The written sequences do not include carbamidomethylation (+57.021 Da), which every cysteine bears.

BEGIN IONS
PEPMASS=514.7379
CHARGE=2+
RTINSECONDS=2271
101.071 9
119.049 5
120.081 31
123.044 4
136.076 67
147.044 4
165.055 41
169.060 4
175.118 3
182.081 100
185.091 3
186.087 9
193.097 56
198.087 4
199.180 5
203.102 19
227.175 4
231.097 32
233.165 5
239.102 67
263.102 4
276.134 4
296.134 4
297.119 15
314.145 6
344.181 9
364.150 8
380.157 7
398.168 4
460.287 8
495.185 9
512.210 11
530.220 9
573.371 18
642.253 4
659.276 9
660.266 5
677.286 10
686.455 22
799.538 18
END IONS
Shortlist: {"QGQTDFIGY": "secure, 99%"}
Mods: none | Chemical formula: C46H65N11O16 | Monoisotopic mass: 1027.4611 Da | Precursor mass error: +0.2 ppm | Matched intensity: 57% | Cleavages seen: 6 of 8 | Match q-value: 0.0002 | Precursor neutral mass: 1027.461 Da | Cleavage: one end was not made by the enzyme | Stretches of unproven order: Q1-G2, T4-D5
Interpreted peaks: 182.081 = y1, 239.102 = y2, 186.087 = b2, 314.145 = b3, 530.220 = b5, 677.286 = b6, 169.060 = b2-NH3, 296.134 = b3-H2O, 297.119 = b3-NH3, 398.168 = b4-NH3, 512.210 = b5-H2O, 659.276 = b6-H2O, 660.266 = b6-NH3, 101.071 = a1, 263.102 = DF internal, 364.150 = TDF internal, 120.081 = F immonium, 136.076 = Y immonium

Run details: Digestion was done with trypsin. Fragmentation: HCD; instrument: Q Exactive HF.